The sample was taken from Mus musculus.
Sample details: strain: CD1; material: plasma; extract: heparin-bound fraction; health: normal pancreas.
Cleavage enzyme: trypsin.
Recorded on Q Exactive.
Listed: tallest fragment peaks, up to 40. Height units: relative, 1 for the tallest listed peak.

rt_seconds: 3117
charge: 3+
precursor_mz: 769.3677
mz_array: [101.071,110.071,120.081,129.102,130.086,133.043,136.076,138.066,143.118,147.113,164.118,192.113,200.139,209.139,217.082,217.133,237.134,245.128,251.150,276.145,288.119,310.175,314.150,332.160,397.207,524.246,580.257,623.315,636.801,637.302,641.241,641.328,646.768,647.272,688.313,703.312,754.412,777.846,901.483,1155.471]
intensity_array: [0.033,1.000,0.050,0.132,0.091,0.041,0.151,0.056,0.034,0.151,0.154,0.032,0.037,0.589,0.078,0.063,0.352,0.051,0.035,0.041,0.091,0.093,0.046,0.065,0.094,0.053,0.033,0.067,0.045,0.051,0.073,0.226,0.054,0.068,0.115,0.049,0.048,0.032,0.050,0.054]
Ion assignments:
ion	m/z
immonium Q	101.071
immonium H	110.071
immonium F	120.081
y1-H2O	129.102
y1-NH3	130.086
immonium C(cam)	133.043
immonium Y	136.076
y1	147.113
a2	209.139
SE internal	217.082
PF-CO internal	217.133
b2	237.134
PF internal	245.128
HL internal	251.150
SEA internal	288.119
y2	310.175
PFS-H2O internal	314.150
PFS internal	332.160
y3	397.207
b5	524.246
b6	623.315
y5	641.328
b11^2+	646.768
b11^2+ iso1	647.272
b12^2+	703.312
y6	754.412
y7	901.483
b10	1155.471
Candidate: HVSEAVC[+57.0215]DEQHLFLPFSYK
Estimated confidence: firm
Lower-ranked matches: none in contention
Modified residues: carbamidomethylation on C7; Calculated monoisotopic mass: 2305.0838 Da; Explained intensity: 85%; Backbone bonds with an ion: 11 of 18; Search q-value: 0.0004; Species: Mus musculus; Stretches of unproven order: H1-V2, S3-A5, C7-Q10, P15-F16